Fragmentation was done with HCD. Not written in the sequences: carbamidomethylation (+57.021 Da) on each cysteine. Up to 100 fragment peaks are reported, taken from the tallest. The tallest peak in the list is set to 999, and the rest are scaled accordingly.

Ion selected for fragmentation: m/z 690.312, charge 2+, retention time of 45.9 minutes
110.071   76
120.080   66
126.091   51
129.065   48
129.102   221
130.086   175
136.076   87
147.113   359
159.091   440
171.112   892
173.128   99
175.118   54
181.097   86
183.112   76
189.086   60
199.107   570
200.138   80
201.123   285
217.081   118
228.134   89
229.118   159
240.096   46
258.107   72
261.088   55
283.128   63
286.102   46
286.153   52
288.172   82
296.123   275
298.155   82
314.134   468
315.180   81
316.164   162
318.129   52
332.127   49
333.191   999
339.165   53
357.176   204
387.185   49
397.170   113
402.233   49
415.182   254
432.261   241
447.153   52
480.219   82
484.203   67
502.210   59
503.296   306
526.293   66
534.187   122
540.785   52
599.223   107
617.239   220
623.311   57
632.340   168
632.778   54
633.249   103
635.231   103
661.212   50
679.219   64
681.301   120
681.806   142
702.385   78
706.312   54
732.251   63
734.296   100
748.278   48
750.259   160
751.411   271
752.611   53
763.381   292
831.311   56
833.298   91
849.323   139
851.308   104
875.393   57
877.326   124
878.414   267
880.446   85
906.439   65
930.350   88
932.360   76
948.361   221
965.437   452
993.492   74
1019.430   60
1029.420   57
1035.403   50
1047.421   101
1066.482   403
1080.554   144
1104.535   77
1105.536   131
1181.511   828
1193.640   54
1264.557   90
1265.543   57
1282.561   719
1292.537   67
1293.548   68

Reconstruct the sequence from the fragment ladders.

Precursor record: m/z 690.312 | charge 2+ | neutral mass 1378.609 Da.

y ladder as read from the C-terminus, with water plus a proton (19.018) as the base:
y1 147.113: +128.095 = K
y2 333.191: +186.078 = W
y3 432.261: +99.070 = V
y4 503.296: +71.035 = A
y5 632.340: +129.044 = E
y6 763.381: +131.041 = M
y7 878.414: +115.033 = D
y8 965.437: +87.023 = S
y9 1066.482: +101.045 = T
y10 1181.511: +115.029 = D
y11 1282.561: +101.050 = T
From the last y ion to the whole peptide (MH+): 97.06 = P

The b series goes from the N-terminus, and its starting value is a proton (1.007):
b2 199.107: +198.100 = a gap that fits P + T (order open)
b3 314.134: +115.027 = D
b4 415.182: +101.048 = T
b5 502.210: +87.028 = S
b6 617.239: +115.029 = D
b7 748.278: +131.039 = M
b8 877.326: +129.048 = E
b9 948.361: +71.035 = A
b10 1047.421: +99.060 = V
Delta mass, final b ion to full peptide (MH+ minus water): 314.19 = a gap that fits K + W (order open)

The match is the peptide PTDTSDMEAVWK. Its calculated mass is 1378.607 Da.

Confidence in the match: near certain
Assignments: {"y1-H2O": 129.102, "y1-NH3": 130.086, "y1": 147.113, "imm(W)": 159.091, "a2": 171.112, "b2-H2O": 181.097, "internal TS": 189.086, "b2": 199.107, "internal TD": 217.081, "internal ME": 261.088, "internal VW": 286.153, "b3-H2O": 296.123, "b3": 314.134, "y2-H2O": 315.180, "y2-NH3": 316.164, "internal TDT": 318.129, "internal MEA": 332.127, "y2": 333.191, "a4": 387.185, "b4-H2O": 397.170, "b4": 415.182, "y3": 432.261, "internal DMEA": 447.153, "b5-H2O": 484.203, "b5": 502.210, "y4": 503.296, "b6-H2O": 599.223, "b6": 617.239, "y5": 632.340, "y11-H2O++": 632.778, "parent-H2O++": 681.301, "parent-H2O++ 13C": 681.806, "b7": 748.278, "y6": 763.381, "a8": 849.323, "b8": 877.326, "y7": 878.414, "b9-H2O": 930.350, "b9": 948.361, "y8": 965.437, "a10": 1019.430, "b10-H2O": 1029.420, "b10": 1047.421, "y9": 1066.482, "y10": 1181.511, "y11-H2O": 1264.557, "y11-NH3": 1265.543, "y11": 1282.561}